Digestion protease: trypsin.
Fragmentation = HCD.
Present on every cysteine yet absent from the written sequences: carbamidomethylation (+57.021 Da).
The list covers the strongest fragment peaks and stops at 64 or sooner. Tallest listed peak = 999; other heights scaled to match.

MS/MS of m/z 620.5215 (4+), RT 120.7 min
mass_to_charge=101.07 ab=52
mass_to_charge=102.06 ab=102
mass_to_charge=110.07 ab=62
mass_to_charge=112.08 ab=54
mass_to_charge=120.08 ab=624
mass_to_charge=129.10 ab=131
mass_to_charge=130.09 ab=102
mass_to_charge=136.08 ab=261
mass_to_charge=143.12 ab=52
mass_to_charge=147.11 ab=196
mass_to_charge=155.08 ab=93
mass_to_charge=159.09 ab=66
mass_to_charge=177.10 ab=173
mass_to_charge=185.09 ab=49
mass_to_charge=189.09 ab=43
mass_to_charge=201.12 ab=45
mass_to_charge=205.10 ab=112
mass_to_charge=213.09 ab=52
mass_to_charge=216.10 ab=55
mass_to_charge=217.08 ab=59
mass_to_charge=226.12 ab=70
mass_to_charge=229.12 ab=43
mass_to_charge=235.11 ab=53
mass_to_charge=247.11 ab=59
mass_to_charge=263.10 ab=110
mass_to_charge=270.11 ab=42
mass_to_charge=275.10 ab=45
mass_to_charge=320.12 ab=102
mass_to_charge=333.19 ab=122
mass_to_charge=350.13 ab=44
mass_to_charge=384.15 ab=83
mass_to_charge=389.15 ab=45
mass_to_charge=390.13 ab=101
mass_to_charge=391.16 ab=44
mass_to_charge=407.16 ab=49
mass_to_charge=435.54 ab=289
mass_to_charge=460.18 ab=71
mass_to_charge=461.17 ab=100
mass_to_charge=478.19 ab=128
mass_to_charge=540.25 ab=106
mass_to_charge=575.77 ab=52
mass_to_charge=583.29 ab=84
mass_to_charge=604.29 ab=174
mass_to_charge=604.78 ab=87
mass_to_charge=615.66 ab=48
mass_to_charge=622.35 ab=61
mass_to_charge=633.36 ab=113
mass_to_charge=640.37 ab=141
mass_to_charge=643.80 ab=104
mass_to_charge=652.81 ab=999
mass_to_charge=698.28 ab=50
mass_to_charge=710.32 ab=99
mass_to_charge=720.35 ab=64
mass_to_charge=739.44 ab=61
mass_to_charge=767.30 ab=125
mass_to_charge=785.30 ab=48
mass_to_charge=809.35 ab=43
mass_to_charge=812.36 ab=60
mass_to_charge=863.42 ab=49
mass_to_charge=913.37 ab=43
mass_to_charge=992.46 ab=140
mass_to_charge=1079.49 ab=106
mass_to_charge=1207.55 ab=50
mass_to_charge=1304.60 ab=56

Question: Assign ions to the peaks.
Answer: y1 147.11 | y2 333.19 | y4 583.29 | y5 720.35 | y8 992.46 | y9 1079.49 | y9^2 540.25 | y10^2 575.77 | y11 1207.55 | y11^2 604.29 | y12 1304.60 | y12^2 652.81 | y12^3 435.54 | y13^2 710.32 | y15^2 812.36 | b3 407.16 | b4 478.19 | b6 698.28 | b9 913.37 | y1-H2O 129.10 | y1-NH3 130.09 | y12-H2O^2 643.80 | b2-NH3 275.10 | b3-H2O 389.15 | b3-NH3 390.13 | b4-H2O 460.18 | b4-NH3 461.17 | b7-H2O 767.30 | a1 101.07 | int PG 155.08 | int GF-CO 177.10 | int DP-CO 185.09 | int GF 205.10 | int DP 213.09 | int SQ 216.10 | int PGA 226.12 | int AY 235.11 | int FD 263.10 | int DPG 270.11 | int GFD 320.12 | int YDA 350.13 | int AGFD 391.16 | H immonium 110.07 | F immonium 120.08 | Y immonium 136.08 | W immonium 159.09

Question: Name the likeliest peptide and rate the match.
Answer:
1) QYDAYGSAGFDPGASGSQHSYWK, confident, 99%

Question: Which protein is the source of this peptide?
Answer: DnaJ homolog subfamily A member 3, mitochondrial (DNAJA3, Q96EY1), residues 153 to 175.

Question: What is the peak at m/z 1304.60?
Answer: The peak at m/z 1304.60 is assigned to y12, which represents the last 12 residues (PGASGSQHSYWK), charge 1+.